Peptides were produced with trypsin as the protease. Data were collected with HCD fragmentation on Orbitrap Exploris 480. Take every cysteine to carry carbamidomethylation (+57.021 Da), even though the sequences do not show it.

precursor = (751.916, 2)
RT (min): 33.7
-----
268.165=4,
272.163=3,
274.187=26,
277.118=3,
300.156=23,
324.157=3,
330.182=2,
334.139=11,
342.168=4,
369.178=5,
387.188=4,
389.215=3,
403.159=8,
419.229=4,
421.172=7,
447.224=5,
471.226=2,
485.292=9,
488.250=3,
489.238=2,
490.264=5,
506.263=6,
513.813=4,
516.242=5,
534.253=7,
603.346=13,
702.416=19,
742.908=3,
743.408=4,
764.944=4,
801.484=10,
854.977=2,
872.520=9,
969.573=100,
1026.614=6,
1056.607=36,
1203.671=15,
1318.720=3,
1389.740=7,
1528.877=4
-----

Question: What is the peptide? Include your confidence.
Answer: IGEFSPAVVLTDVR
Est. probability: 0.99

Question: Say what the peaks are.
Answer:
* 268.165 = int. PAV
* 272.163 = a3
* 274.187 = y2
* 277.118 = int. EF
* 300.156 = b3
* 334.139 = int. GEF
* 389.215 = y3
* 419.229 = a4
* 421.172 = int. GEFS
* 447.224 = b4
* 485.292 = y9²⁺
* 490.264 = y4
* 506.263 = a5
* 516.242 = b5-H2O
* 534.253 = b5
* 603.346 = y5
* 702.416 = y6
* 742.908 = p-H2O²⁺
* 743.408 = p-NH3²⁺
* 801.484 = y7
* 872.520 = y8
* 969.573 = y9
* 1056.607 = y10
* 1203.671 = y11
* 1389.740 = y13

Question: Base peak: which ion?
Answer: For m/z 969.573, the assignment is y9: the last 9 residues (PAVVLTDVR), charge 1+.

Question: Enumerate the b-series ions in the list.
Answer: b3, b4 and b5.